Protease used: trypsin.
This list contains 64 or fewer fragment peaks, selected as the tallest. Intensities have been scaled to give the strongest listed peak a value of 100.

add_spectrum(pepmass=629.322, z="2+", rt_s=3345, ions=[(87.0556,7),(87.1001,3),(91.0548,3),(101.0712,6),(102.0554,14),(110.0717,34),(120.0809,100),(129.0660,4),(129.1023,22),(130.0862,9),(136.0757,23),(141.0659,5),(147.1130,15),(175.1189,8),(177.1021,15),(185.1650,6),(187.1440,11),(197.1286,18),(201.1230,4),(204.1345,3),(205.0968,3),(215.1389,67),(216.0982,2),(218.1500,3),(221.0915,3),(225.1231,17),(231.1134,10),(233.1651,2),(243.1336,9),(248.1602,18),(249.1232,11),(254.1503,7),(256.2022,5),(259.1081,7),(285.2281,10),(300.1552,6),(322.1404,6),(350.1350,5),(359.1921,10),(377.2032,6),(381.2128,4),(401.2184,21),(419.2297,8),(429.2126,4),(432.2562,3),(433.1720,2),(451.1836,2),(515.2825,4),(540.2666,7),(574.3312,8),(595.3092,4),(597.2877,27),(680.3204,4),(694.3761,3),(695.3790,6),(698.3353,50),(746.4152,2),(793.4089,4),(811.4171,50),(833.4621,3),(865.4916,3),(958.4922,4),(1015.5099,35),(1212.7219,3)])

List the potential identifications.
ELGFLTGYETK (very strong)

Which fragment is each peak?
120.0809: imm F; 215.1389: a2; 811.4171: y7; 698.3353: y6; 1015.5099: y9; 597.2877: y5; 136.0757: imm Y; 129.1023: y1-H2O; 248.1602: y2; 225.1231: b2-H2O; 177.1021: internal GF-CO; 147.1130: y1; 102.0554: a1; 359.1921: y3-H2O; 130.0862: y1-NH3; 243.1336: b2; 419.2297: internal GFLT; 540.2666: y4; 377.2032: y3; 300.1552: b3; 322.1404: internal TGY; 350.1350: internal GYE; 958.4922: y8; 680.3204: y6-H2O; 793.4089: y7-H2O; 429.2126: b4-H2O; 221.0915: internal GY; 205.0968: internal GF; 451.1836: internal TGYE

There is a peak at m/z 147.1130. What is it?
The peak at m/z 147.1130 comes from y1, that is, the last residue (K), charge 1+.

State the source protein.
Putative abc1 family (G4V8H4), residues 499 to 509.

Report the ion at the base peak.
The peak at m/z 120.0809 belongs to imm F, i.e. the immonium ion of phenylalanine.

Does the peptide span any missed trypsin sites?
No.